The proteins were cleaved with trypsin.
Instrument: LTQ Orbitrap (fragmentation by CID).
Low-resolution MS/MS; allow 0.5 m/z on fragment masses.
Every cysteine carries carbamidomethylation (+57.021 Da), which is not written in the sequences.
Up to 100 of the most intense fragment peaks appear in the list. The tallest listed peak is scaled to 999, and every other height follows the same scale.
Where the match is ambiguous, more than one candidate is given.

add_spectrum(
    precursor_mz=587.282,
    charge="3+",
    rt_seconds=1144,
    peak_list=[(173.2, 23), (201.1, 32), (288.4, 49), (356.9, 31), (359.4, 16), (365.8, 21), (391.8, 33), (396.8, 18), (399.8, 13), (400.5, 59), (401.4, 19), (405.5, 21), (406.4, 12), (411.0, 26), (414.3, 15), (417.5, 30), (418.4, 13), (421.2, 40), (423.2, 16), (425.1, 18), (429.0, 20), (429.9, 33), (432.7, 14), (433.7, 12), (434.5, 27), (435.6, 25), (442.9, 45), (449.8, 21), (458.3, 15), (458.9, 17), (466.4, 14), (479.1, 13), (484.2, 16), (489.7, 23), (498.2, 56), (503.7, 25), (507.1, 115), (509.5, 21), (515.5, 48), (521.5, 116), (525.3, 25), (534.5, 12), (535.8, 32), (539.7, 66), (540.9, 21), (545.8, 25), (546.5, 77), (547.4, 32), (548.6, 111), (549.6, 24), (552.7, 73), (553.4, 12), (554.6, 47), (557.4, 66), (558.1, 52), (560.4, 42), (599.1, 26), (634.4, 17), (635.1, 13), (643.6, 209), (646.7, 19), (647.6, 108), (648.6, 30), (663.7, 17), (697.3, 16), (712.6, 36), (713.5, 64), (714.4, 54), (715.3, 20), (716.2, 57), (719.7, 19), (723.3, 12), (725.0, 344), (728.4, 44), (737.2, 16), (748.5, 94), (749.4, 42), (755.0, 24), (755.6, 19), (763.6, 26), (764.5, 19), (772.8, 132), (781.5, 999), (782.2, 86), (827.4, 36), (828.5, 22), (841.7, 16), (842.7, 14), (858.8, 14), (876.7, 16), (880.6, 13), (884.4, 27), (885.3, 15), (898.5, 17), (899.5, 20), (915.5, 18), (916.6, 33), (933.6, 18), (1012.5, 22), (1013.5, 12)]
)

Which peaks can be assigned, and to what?
417.5 [y(3)] | 546.5 [y(4)] | 647.6 [y(5)] | 748.5 [y(6)] | 772.8 [y(13)^2] | 442.9 [b(8)^2] | 507.1 [b(9)^2] | 548.6 [b(10)-H2O^2] | 547.4 [y(4)+i] | 648.6 [y(5)+i] | 749.4 [y(6)+i]

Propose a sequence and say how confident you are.
SEVHNM[+15.9949]LGQTTEELR [98%]

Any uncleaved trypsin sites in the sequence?
It has none.